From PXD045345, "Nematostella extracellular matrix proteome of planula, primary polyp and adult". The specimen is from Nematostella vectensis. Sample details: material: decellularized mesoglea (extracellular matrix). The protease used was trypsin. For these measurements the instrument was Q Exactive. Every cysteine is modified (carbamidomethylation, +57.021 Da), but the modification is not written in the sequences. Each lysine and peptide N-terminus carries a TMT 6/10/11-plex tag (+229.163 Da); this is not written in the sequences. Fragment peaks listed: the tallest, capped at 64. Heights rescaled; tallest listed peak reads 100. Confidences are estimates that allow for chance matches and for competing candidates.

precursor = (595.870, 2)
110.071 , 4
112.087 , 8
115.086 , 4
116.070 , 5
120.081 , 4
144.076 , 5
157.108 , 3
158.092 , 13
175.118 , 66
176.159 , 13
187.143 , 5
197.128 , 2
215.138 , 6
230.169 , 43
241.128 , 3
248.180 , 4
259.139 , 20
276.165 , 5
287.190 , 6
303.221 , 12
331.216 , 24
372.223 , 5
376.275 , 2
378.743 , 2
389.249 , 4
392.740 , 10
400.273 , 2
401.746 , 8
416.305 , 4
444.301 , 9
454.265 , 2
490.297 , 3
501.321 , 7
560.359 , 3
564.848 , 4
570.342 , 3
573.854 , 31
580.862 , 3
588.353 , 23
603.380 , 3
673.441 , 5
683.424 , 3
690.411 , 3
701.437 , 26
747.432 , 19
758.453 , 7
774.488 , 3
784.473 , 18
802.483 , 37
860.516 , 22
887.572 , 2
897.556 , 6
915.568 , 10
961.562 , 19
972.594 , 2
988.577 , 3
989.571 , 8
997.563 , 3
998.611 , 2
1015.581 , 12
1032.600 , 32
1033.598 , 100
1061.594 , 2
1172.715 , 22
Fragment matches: y(1) +R = 175.118, y(2) +T = 276.165, y(3) +L = 389.249, y(4) +T = 490.297, y(5) +L = 603.380, y(6) +S = 690.411, y(7) +G = 747.432, y(8) +L = 860.516, b(1) +T = 331.216, b(2) +L = 444.301, b(3) +G = 501.321, b(4) +S = 588.353, b(5) +L = 701.437, b(6) +T = 802.483, b(7) +L = 915.568, y(1)-18 = 157.108, y(1)-17 = 158.092, y(2)-17 = 259.139, y(3)-17 = 372.223, b(4)-18 = 570.342, b(5)-18 = 683.424, b(6)-18 = 784.473, b(7)-18 = 897.556, b(8)-18 = 998.611, a(1) = 303.221, a(2) = 416.305, a(4) = 560.359, a(5) = 673.441, a(6) = 774.488, a(7) = 887.572, int. LT-28 = 187.143, int. LT-18 = 197.128, int. LT = 215.138, R-17 immonium = 112.087, intact tag = 230.169
Putative IDs:
1) TLGSLTLTR	very high, 99%
Elemental formula: C49[13C]4H96N13[15N]O16
Theoretical neutral mass: 1189.7233 Da
Intensity explained: 57%
Bond coverage: 8 of 8
Organism: Nematostella vectensis
Neutral mass: 1189.725 Da
Residues the ladder does not order: none